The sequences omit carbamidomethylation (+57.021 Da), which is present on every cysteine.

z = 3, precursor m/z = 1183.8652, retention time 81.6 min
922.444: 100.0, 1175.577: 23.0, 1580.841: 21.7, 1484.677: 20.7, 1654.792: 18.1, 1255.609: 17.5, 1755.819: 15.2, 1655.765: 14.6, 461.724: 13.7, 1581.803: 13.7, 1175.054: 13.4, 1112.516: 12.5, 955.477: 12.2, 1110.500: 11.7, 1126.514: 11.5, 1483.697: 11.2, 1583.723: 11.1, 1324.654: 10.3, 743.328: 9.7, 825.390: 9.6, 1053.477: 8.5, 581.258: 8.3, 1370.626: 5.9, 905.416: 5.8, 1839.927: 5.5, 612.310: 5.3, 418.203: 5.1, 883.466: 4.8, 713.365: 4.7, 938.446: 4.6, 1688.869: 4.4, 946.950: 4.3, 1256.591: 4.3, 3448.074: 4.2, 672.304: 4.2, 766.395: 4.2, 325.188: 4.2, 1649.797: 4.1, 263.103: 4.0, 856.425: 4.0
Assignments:
418.20  y3
461.72  y7++
581.26  y4
672.30  b5
743.33  b6
825.39  y6
856.43  b7
905.42  y7-NH3
922.44  y7
955.48  b8
1053.48  y8
1110.50  y9
1255.61  b11
1483.70  b13
Potential peptides: {"EIEHYALVGDQLDWTFVEM(+15.99)M(+15.99)GMPPFYNER": "very likely"}
Modifications: oxidation on M19 and oxidation on M20
Precursor error: +0.3 ppm
Explained intensity: 47%
Order not shown by the fragments: E1-Y5, G9-Q11, L12-D13, W14-M20, P24-F25, N27-R29

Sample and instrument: Origin (species): Drosophila melanogaster. Sample details: material: flight muscle. Cleavage enzyme: trypsin. These are HCD spectra acquired on Q Exactive HF.